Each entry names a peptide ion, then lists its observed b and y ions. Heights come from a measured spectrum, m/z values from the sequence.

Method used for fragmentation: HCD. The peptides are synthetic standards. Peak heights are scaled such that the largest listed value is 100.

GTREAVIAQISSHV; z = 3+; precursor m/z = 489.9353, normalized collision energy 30
peak 118.086 3 y1
peak 255.145 29 y2
peak 271.650 3 y5(2+)
peak 307.666 4 b6(2+)
peak 315.178 1 b3
peak 335.680 2 y6(2+)
peak 342.177 15 y3
peak 364.208 4 b7(2+)
peak 371.198 1 y7(2+)
peak 399.727 5 b8(2+)
peak 429.209 51 y4
peak 444.220 2 b4
peak 463.756 1 b9(2+)
peak 515.257 15 b5
peak 520.298 1 b10(2+)
peak 542.293 48 y5
peak 614.326 100 b6
peak 670.352 20 y6
peak 727.410 49 b7
peak 741.389 33 y7
peak 798.447 25 b8
peak 854.473 4 y8
peak 926.505 19 b9

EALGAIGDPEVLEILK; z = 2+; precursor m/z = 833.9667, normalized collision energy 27
peak 147.113 7 y1
peak 201.087 28 b2
peak 260.197 8 y2
peak 314.171 9 b3
peak 371.193 12 b4
peak 442.230 57 b5
peak 502.324 6 y4
peak 555.314 18 b6
peak 615.408 7 y5
peak 727.362 8 b8
peak 733.927 9 y14(2+)
peak 940.571 55 y8
peak 1055.598 11 y9
peak 1112.620 100 y10
peak 1225.704 39 y11
peak 1296.741 10 y12
peak 1353.762 27 y13

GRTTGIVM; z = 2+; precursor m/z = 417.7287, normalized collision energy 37
peak 150.058 85 y1
peak 214.130 6 b2
peak 249.127 19 y2
peak 473.247 71 b5
peak 586.331 100 b6
peak 685.399 12 b7

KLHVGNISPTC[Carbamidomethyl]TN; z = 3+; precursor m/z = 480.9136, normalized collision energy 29
peak 133.061 100 y1
peak 234.108 31 y2
peak 242.186 4 b2
peak 268.171 1 b5(2+)
peak 325.193 4 b6(2+)
peak 379.245 6 b3
peak 381.735 10 b7(2+)
peak 394.139 4 y3
peak 425.251 33 b8(2+)
peak 473.777 13 b9(2+)
peak 478.314 5 b4
peak 524.301 24 b10(2+)
peak 535.335 1 b5
peak 592.240 4 y5
peak 604.316 9 b11(2+)
peak 649.378 7 b6
peak 654.840 7 b12(2+)
peak 762.462 10 b7
peak 849.494 23 b8
peak 1047.595 4 b10

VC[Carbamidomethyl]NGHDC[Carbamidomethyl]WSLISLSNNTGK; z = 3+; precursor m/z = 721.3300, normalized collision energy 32
peak 147.113 11 y1
peak 204.134 4 y2
peak 260.106 3 b2
peak 305.182 12 y3
peak 374.149 3 b3
peak 419.225 4 y4
peak 533.268 14 y5
peak 558.703 11 b9(2+)
peak 568.230 3 b5
peak 620.300 53 y6
peak 683.257 4 b6
peak 733.384 26 y7
peak 820.416 100 y8
peak 843.287 10 b7
peak 933.500 43 y9
peak 1029.367 10 b8
peak 1046.584 8 y10
peak 1116.399 20 b9
peak 1229.483 20 b10